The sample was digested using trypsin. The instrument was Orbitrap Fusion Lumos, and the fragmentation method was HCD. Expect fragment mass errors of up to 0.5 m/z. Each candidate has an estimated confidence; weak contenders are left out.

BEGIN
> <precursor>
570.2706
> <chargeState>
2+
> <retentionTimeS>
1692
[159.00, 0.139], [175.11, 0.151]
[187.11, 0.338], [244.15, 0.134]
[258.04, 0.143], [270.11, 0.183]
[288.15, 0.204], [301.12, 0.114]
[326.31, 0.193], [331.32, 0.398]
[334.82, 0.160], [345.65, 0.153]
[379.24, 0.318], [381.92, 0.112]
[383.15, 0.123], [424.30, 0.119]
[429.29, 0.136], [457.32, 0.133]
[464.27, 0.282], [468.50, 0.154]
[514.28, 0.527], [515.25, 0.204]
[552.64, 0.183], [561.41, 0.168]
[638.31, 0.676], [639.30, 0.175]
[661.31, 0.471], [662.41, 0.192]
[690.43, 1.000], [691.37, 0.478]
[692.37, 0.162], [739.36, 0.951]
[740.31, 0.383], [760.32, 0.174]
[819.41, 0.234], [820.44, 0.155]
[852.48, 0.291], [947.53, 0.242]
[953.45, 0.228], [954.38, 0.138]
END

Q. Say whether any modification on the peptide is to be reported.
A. Nope.

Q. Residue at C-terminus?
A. Arginine, R.

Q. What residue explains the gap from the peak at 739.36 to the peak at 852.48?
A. Gap of 113.12 observed, consistent with residue mass 113.08 for leucine or isoleucine (L/I).

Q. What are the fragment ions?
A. 175.11 = y1 | 379.24 = y3 | 638.31 = y6 | 739.36 = y7 | 852.48 = y8 | 953.45 = y9 | 187.11 = b2 | 288.15 = b3 | 270.11 = b3-H2O | 383.15 = b4-H2O | 947.53 = b10-H2O | 159.00 = a2 | 561.41 = precursor-H2O(2+) | 639.30 = y6 13C | 740.31 = y7 13C | 954.38 = y9 13C

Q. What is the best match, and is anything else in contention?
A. {"GETLTGSDFGR": 0.99}

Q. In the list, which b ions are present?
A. b2 and b3.